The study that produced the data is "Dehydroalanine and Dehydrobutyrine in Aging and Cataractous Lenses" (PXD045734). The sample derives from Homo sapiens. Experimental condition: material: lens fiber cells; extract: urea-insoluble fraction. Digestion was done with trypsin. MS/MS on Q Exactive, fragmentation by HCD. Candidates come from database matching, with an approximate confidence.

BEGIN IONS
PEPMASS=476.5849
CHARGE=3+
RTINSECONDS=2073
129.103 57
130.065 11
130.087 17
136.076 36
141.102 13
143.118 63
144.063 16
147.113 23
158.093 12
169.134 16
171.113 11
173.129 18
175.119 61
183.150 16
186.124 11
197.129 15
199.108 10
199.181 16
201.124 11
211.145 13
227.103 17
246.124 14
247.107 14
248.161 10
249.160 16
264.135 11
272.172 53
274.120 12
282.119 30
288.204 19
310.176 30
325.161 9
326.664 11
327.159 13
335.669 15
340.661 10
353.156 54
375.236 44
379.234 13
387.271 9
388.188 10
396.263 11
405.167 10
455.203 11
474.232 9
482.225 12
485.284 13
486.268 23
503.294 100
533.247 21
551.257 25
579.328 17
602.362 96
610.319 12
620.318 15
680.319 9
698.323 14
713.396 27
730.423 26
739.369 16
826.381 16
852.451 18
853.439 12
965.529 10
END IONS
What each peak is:
158.093  y_1-NH3
171.113  internal PT-CO
173.129  internal SI-CO
175.119  y_1
199.108  internal PT
201.124  internal SI
282.119  b_3
288.204  y_2
325.161  a_4
340.661  b_7-H2O^2
353.156  b_4
375.236  y_3
474.232  internal PTFQ
485.284  y_4-H2O
486.268  y_4-NH3
503.294  y_4
533.247  b_6-H2O
551.257  b_6
602.362  y_5
680.319  b_7-H2O
698.323  b_7
713.396  y_6-NH3
730.423  y_6
826.381  b_8
ID: GSHAPTFQVQSIR
Confidence: secure
Mods: none
Elemental formula: C62H98N20O19
Explained intensity: 48%
Bond coverage: 9 of 12
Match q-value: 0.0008
Protein: Beta-crystallin A4 (CRYBA4, P53673)
Protein positions: 180-192
Neutral mass: 1426.733 Da